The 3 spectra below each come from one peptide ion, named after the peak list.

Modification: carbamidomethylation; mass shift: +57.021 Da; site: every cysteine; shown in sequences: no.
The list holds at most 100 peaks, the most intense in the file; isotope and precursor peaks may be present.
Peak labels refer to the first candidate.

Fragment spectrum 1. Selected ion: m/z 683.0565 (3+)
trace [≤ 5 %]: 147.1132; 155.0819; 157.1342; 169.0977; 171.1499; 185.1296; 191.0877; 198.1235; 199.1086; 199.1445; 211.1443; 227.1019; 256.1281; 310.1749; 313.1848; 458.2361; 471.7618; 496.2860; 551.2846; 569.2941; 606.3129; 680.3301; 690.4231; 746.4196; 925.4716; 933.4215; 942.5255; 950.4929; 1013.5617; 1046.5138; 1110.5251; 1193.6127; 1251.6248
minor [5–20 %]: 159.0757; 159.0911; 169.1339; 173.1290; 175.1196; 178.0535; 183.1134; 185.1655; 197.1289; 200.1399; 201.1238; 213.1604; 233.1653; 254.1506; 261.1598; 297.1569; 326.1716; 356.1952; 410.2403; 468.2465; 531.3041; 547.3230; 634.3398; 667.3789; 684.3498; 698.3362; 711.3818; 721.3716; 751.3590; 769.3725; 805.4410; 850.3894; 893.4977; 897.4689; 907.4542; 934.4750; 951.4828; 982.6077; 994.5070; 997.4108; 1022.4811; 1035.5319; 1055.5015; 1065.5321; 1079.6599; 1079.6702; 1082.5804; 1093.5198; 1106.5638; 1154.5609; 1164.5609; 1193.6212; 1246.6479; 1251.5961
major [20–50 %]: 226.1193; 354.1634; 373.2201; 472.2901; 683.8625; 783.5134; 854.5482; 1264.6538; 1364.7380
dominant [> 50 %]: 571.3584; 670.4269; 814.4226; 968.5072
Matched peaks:
internal AL-28: 157.1342
internal AP: 169.0977
internal VP-28: 169.1339
internal VV-28: 171.1499
y1: 175.1196
b2-17: 183.1134
internal AL: 185.1296
internal LV-28: 185.1655
internal VP: 197.1289
internal PQ-28: 198.1235
internal PT: 199.1086
internal VV: 199.1445
b2: 200.1399
internal LV: 213.1604
internal PQ: 226.1193
internal PE: 227.1019
internal APQ: 297.1569
y3-17: 356.1952
y3: 373.2201
internal PQAL: 410.2403
internal PEQL: 468.2465
y4: 472.2901
internal PEQLT: 569.2941
y5: 571.3584
b6: 667.3789
y6: 670.4269
internal PEQLTE: 698.3362
y7: 783.5134
y8: 854.5482
b8: 897.4689
b9-18: 950.4929
b9-17: 951.4828
b9: 968.5072
y9: 982.6077
y10: 1079.6599
b11: 1193.6127
b12-18: 1246.6479
b12: 1264.6538
Rank 1: AKPEQLTEAPQALVVVPTR 99%
Bonds covered: 12 of 18
Protein match: RNA helicase (cshA, A0ABY3Z3Z7)
Organism: Streptomyces rimosus
Neutral mass: 2046.148 Da

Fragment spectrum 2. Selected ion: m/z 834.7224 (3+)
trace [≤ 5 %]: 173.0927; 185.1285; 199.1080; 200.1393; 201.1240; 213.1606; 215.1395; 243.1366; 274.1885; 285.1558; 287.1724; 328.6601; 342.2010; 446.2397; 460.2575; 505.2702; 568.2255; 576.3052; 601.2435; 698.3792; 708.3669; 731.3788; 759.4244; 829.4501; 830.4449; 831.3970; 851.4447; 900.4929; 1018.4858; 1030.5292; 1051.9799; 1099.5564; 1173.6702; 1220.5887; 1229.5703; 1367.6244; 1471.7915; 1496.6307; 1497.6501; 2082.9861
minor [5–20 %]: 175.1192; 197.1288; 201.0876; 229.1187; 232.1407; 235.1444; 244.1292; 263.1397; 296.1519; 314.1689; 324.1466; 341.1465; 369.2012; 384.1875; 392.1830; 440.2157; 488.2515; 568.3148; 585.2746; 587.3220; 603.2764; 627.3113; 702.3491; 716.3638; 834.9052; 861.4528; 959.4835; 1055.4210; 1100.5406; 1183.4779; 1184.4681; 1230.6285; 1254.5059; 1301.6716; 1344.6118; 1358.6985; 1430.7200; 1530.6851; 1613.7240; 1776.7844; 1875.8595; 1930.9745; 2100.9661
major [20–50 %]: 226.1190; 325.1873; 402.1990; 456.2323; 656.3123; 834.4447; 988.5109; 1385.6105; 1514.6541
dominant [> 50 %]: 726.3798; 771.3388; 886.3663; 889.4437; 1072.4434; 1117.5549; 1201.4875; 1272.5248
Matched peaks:
internal AE-28: 173.0927
y1: 175.1192
internal IA: 185.1285
internal AK: 200.1393
internal AE: 201.0876
internal VE-28: 201.1240
internal EI-28: 215.1395
internal PQ: 226.1190
internal VE: 229.1187
y2: 232.1407
internal VY-28: 235.1444
internal EI: 243.1366
internal KD: 244.1292
internal VY: 263.1397
b3: 287.1724
internal EIA: 314.1689
internal PQV: 325.1873
y6(2+): 328.6601
internal DPQ: 341.1465
internal VEI: 342.2010
y3: 369.2012
b4-18: 384.1875
internal YVE: 392.1830
b4: 402.1990
internal DPQV: 440.2157
y4: 456.2323
internal PQVY: 488.2515
internal YVEI: 505.2702
y5: 585.2746
internal PQVYV: 587.3220
y10(2+): 601.2435
b6: 627.3113
y6: 656.3123
b7-18: 708.3669
internal PQVYVE: 716.3638
b7: 726.3798
y7: 771.3388
a8: 861.4528
y8: 886.3663
b8: 889.4437
b9: 988.5109
y9-17: 1055.4210
y9: 1072.4434
b10: 1117.5549
y10-18: 1183.4779
y10: 1201.4875
b11: 1230.6285
y11-18: 1254.5059
y11: 1272.5248
b12: 1301.6716
y12: 1385.6105
b13: 1430.7200
y13-18: 1496.6307
y13: 1514.6541
y14: 1613.7240
y15: 1776.7844
y16: 1875.8595
y18: 2100.9661
Rank 1: SAKDPQVYVEIAEWDDAESHGR 99%
Bonds covered: 18 of 21
Protein match: Long-chain-fatty-acid--CoA ligase (lcfB1, A0ABY3YSN3)
Organism: Streptomyces rimosus
Neutral mass: 2501.145 Da

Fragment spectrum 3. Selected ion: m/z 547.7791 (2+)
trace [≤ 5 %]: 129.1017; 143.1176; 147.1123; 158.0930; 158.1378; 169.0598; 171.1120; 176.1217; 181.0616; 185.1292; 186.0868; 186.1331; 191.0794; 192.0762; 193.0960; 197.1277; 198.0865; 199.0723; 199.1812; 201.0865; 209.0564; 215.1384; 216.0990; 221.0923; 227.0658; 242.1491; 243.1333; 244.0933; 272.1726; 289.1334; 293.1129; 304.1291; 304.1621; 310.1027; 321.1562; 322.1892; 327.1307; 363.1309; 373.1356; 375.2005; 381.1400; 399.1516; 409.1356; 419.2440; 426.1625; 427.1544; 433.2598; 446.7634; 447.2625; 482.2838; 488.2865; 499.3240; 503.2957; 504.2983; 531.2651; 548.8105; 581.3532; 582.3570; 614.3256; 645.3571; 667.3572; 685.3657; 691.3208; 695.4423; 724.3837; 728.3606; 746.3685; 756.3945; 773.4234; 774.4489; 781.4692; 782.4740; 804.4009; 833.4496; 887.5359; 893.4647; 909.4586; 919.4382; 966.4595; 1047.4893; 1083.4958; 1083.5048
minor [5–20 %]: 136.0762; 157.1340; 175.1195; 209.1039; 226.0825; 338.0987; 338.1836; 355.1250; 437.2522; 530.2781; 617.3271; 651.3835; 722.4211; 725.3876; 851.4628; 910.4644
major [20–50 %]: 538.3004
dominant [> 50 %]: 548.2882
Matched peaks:
imm(Y): 136.0762
internal AL-28: 157.1340
y1-17: 158.0930
internal AL-28+i: 158.1378
y1: 175.1195
y1+i: 176.1217
internal AL: 185.1292
internal AL+i: 186.1331
internal LT-18: 197.1277
internal EA: 201.0865
internal LT: 215.1384
a2: 216.0990
b2-18: 226.0825
b2-17: 227.0658
b2: 244.0933
y2-17: 321.1562
y2: 338.1836
b3-18: 355.1250
b3: 373.1356
y3-18: 419.2440
b4-18: 426.1625
y3: 437.2522
y4: 538.3004
y5: 651.3835
y6: 722.4211
y7-18: 833.4496
y7: 851.4628
Rank 1: ENEALTVYR 99%
Bonds covered: 7 of 8
Protein match: Lipid kinase BmrU (bmrU, A0ABY3YV39)
Organism: Streptomyces rimosus
Neutral mass: 1093.544 Da

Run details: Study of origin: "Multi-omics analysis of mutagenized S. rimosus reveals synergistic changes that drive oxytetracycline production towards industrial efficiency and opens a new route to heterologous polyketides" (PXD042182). Origin (species): Streptomyces rimosus subsp. rimosus. The protease here was trypsin. Source instrument: Q Exactive HF. Note that fragments of known charge are reported as if singly charged.